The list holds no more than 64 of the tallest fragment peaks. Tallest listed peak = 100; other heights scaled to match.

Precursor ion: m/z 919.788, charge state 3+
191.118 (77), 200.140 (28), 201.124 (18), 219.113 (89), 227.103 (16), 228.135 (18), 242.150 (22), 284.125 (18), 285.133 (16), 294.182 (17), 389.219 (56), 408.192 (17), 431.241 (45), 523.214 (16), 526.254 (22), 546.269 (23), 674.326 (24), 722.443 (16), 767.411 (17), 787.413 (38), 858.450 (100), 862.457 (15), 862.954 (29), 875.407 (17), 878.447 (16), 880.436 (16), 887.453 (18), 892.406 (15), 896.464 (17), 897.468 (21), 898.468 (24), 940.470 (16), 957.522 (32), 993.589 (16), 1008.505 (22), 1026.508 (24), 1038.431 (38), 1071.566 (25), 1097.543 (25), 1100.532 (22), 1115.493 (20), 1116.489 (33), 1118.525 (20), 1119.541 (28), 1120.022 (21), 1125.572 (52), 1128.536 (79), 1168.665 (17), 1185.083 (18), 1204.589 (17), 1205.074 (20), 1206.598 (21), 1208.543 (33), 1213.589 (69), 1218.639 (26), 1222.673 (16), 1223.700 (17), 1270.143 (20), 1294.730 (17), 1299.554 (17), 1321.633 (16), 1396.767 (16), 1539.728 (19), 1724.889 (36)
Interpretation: AFIGIGFGDRGDAFDFNVALQDHFK, probability 0.99
PTMs: none
Calculated mass: 2756.3347 Da
Share of listed intensity explained: 57%
Bond coverage: 16 of 24
Protein match: Adaptin ear-binding coat-associated protein 2 (NECAP2, Q9NVZ3)
Position in protein: 103-127
Species: Homo sapiens
Measured neutral mass: 2756.342 Da
Matched peaks:
ion	m/z
a2	191.118
b2	219.113
int(GIG)	228.135
int(LQ)	242.150
y2	294.182
b4	389.219
y3	431.241
y4	546.269
y5	674.326
y6	787.413
y7	858.450
b9	878.447
b17-17^2+	892.406
y16^2+	940.470
y8	957.522
y18^2+	1026.508
y9	1071.566
b21-18^2+	1097.543
y20-18^2+	1119.541
y20-17^2+	1120.022
y20^2+	1128.536
y21^2+	1185.083
y22-18^2+	1204.589
y22-17^2+	1205.074
b12	1206.598
y22^2+	1213.589
y10	1218.639
y23^2+	1270.143
b15	1539.728

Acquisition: The biological material was derived from Homo sapiens. Conditions of this sample: treatment: vehicle (DMSO); time: 7 h; method: label-free. The digestion used trypsin. Ions fragmented via HCD.